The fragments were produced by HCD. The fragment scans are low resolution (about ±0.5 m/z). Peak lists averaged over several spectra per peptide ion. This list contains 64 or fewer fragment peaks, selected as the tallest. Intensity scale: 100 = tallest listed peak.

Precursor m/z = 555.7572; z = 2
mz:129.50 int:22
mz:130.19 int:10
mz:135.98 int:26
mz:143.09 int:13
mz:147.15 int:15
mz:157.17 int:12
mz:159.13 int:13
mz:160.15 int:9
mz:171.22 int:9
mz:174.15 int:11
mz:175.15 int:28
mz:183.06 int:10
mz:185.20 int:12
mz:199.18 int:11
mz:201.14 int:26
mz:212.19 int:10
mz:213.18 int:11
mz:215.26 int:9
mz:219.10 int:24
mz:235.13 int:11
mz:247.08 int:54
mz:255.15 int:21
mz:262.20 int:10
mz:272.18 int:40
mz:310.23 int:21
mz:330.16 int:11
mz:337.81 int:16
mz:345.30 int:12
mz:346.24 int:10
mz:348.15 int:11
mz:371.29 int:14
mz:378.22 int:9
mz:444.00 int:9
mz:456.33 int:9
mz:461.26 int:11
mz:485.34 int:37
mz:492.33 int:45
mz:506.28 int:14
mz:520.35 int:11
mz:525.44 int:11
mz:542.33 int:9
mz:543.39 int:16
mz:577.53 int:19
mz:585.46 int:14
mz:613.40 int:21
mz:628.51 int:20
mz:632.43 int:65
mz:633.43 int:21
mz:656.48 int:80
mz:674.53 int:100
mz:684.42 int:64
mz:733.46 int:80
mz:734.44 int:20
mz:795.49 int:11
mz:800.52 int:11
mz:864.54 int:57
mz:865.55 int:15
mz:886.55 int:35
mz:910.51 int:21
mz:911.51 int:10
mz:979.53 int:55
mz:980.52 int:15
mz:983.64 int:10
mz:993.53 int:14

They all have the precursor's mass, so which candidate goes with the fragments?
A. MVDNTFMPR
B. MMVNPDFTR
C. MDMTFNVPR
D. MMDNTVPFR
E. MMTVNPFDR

C, which is MDMTFNVPR. Matches (b and y ions) = 4 for A, 2 for B, 10 for C, 6 for D and 4 for E.

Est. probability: 99%
Interpreted peaks: y1-H2O (157.17); y1 (175.15); a2 (219.10); b2 (247.08); y2-NH3 (255.15); y2 (272.18); y3 (371.29); b3 (378.22); b4-H2O (461.26); y4 (485.34); y5 (632.43); y5 13C (633.43); y6 (733.46); y6 13C (734.44); y7 (864.54); y7 13C (865.55); y8 (979.53); y8 13C (980.52)